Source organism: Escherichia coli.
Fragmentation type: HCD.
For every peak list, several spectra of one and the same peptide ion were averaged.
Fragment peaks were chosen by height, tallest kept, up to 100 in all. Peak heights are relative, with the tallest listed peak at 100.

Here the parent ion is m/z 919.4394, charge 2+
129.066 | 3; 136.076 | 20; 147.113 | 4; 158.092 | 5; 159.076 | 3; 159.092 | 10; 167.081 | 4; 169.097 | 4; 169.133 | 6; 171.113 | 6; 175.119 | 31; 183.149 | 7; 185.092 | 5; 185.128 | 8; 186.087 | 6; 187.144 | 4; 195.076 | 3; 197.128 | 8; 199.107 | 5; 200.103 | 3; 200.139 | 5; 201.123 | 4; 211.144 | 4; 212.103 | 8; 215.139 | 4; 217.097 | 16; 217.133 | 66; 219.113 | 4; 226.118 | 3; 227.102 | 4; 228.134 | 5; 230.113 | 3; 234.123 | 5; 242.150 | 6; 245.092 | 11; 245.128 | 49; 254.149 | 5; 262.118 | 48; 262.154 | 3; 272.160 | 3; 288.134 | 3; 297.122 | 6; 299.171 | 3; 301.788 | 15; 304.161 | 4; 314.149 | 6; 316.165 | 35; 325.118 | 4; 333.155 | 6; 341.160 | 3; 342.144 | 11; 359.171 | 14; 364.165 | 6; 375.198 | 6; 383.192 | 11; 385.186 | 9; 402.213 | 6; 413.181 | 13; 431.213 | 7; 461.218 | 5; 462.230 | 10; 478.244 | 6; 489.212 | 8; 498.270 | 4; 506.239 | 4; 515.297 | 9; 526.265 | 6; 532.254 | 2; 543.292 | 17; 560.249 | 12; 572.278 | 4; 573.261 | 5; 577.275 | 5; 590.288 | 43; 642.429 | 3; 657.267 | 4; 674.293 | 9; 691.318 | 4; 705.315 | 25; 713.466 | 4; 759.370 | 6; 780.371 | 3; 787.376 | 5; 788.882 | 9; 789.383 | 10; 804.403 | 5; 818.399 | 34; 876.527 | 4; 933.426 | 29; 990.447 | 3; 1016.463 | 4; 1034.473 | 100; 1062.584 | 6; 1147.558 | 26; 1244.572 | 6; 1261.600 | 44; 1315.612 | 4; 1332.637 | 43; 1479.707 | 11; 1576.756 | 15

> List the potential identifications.
FNPFANITDIDQSAER - firm

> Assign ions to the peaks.
158.092,y1-17
159.076,int. SA
175.119,y1
186.087,int. AN
187.144,int. IT-28
197.128,int. IT-18
200.139,int. NI-28
212.103,int. NP
215.139,int. IT
217.133,int. PF-28
219.113,int. FA
228.134,int. NI
234.123,a2
245.092,b2-17
245.128,int. PF
262.118,b2
299.171,int. ANI
304.161,y2
316.165,int. PFA
333.155,int. FAN
341.160,b3-18
342.144,b3-17
359.171,b3
375.198,y3
462.230,y4
478.244,a4
489.212,b4-17
506.239,b4
543.292,int. PFANI
560.249,b5-17
572.278,y5-18
573.261,y5-17
577.275,b5
590.288,y5
674.293,b6-17
691.318,b6
705.315,y6
780.371,y14-17^2
787.376,b7-17
788.882,y14^2
789.383,y14^2+i
804.403,b7
818.399,y7
933.426,y8
1016.463,y9-18
1034.473,y9
1147.558,y10
1244.572,y11-17
1261.600,y11
1315.612,y12-17
1332.637,y12
1479.707,y13
1576.756,y14

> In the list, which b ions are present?
b2, b3, b4, b5, b6 and b7.

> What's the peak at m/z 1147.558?
Peak m/z 1147.558 -> y10: the last 10 residues (ITDIDQSAER), charge 1+.

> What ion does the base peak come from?
Identity of m/z 1034.473: y9 - the last 9 residues (TDIDQSAER), charge 1+.